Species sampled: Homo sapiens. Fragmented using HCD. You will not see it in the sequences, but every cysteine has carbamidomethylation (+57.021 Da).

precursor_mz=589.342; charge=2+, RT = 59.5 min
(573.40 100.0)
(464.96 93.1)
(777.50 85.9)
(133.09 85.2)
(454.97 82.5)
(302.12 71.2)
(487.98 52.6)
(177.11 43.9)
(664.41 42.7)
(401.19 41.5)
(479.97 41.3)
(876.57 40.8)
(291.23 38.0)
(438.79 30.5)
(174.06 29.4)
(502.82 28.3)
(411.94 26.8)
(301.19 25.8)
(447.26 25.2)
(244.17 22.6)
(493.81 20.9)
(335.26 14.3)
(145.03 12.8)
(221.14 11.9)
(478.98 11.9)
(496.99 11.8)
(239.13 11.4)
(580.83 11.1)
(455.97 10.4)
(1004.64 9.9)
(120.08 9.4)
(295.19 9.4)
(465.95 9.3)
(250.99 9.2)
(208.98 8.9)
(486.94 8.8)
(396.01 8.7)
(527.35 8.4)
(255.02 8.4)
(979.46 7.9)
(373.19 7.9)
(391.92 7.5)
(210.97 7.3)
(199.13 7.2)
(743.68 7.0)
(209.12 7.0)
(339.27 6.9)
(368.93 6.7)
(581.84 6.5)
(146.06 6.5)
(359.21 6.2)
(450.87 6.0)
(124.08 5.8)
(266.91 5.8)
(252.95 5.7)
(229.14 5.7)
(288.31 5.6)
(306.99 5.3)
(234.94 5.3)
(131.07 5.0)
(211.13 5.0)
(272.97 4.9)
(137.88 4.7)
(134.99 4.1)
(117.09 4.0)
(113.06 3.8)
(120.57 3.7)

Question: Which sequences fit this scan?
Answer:
  [Acetyl]-MQVLHLLGPK [very high, 99%]

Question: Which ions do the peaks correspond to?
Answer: 146.06 [a1+] | 174.06 [b1+] | 244.17 [y2+] | 301.19 [y3+] | 302.12 [b2+] | 373.19 [a3+] | 401.19 [b3+] | 438.79 [y8++] | 502.82 [y9++] | 527.35 [y5+] | 580.83 [prec-NH3++] | 664.41 [y6+] | 777.50 [y7+] | 876.57 [y8+] | 1004.64 [y9+]

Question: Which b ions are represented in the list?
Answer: b1, b2 and b3.

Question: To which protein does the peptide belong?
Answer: Glutamine--tRNA ligase (QARS1, P47897), residues 171 to 180.

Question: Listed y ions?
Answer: y2, y3, y5, y6, y7, y8 and y9.

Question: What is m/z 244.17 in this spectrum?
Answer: At m/z 244.17 the ion is y2+, which denotes the last 2 residues (PK), charge 1+.